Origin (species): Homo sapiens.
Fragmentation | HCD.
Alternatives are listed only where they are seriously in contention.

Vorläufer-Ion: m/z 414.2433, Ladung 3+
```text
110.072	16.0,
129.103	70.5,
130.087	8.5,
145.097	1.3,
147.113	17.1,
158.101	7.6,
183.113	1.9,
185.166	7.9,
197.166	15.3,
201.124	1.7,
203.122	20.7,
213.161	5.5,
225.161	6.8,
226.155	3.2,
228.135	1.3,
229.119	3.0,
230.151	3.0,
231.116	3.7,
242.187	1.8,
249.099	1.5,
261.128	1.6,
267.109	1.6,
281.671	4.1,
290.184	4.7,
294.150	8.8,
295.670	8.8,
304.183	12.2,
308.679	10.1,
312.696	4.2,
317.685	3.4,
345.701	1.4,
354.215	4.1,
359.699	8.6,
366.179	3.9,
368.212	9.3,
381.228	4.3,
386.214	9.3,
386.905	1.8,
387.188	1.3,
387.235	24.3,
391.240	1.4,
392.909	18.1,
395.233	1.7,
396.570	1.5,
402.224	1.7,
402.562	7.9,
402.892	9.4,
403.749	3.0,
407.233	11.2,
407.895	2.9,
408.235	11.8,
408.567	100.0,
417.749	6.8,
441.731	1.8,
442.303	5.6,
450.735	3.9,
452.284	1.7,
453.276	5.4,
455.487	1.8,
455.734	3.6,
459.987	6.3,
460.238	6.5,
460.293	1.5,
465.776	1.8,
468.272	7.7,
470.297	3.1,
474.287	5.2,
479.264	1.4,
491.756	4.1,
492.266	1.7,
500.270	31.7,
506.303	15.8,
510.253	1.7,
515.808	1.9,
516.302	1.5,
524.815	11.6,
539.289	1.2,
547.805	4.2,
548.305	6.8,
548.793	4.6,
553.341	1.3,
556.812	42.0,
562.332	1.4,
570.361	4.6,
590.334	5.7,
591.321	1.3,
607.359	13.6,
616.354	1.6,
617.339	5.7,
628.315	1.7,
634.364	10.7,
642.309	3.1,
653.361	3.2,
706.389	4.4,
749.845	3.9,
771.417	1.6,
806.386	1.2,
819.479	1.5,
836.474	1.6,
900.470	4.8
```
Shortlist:
1. KIVEHQVLM[Oxidation]K | almost certain
Formula: C55H97N15O15S
Calculated mass: 1239.7009 Da
Backbone bonds with an ion: 9 of 9
Source protein: Calcium/calmodulin-dependent protein kinase type IV (CAMK4, Q16566)
Residues: 190-199
Protein's organism: Homo sapiens
Precursor neutral mass: 1239.708 Da
Stretches of unproven order: none
Assignments: 110.072 is H immonium; 129.103 is y1-H2O+; 130.087 is y1-NH3+; 147.113 is y1+; 185.166 is IV-CO internal; 201.124 is VE-CO internal; 213.161 is IV internal; 225.161 is b2-NH3+; 228.135 is QV internal; 229.119 is VE internal; 230.151 is y2-CH4SO+; 242.187 is b2+; 249.099 is EH-H2O internal; 261.128 is LM[Oxidation] internal; 267.109 is EH internal; 294.150 is y2+; 295.670 is b5-NH3++; 304.183 is b5++; 317.685 is y5++; 354.215 is y6-CH4SO++; 359.699 is b6-NH3++; 366.179 is VEH internal; 368.212 is b6++; 386.214 is y6++; 392.909 is parent-CH4SO+++; 407.233 is y3+; 408.235 is parent-H2O+++; 408.567 is parent-NH3+++; 417.749 is b7++; 441.731 is y7-H2O++; 442.303 is a4+; 450.735 is y7++; 452.284 is b4-H2O+; 453.276 is b4-NH3+; 465.776 is b8-NH3++; 468.272 is y8-CH4SO++; 470.297 is b4+; 474.287 is b8++; 479.264 is IVEH internal; 491.756 is y8-NH3++; 500.270 is y8++; 506.303 is y4+; 524.815 is y9-CH4SO++; 539.289 is b9-NH3++; 547.805 is b9++; 548.305 is y9-NH3++; 556.812 is y9++; 570.361 is y5-CH4SO+; 590.334 is b5-NH3+; 607.359 is b5+; 617.339 is y5-NH3+; 634.364 is y5+; 771.417 is y6+; 900.470 is y7+